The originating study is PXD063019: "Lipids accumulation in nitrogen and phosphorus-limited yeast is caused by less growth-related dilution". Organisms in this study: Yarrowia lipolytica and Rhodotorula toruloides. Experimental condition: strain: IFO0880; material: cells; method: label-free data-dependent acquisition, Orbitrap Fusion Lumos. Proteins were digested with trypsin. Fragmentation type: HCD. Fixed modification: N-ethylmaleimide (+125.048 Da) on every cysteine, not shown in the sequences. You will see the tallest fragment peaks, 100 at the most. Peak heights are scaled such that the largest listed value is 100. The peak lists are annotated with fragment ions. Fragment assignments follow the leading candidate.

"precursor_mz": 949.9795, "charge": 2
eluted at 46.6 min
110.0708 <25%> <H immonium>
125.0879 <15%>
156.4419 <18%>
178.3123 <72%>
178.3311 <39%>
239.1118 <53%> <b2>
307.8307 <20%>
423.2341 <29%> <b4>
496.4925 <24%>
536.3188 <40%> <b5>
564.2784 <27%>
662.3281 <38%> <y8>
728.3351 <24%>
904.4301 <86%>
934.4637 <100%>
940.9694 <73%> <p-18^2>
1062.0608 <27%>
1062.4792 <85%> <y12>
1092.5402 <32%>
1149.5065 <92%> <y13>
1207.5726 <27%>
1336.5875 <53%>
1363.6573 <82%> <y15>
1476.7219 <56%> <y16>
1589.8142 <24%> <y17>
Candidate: HTAILTLSPTSDSGAGAGSR
How sure: 90%
Error: -2.6 ppm; Share of listed intensity explained: 51%; Bonds covered: 7 of 19; Measured neutral mass: 1897.944 Da; Stretches of unproven order: H1-T2, T6-L7, P9-D12, S13-R20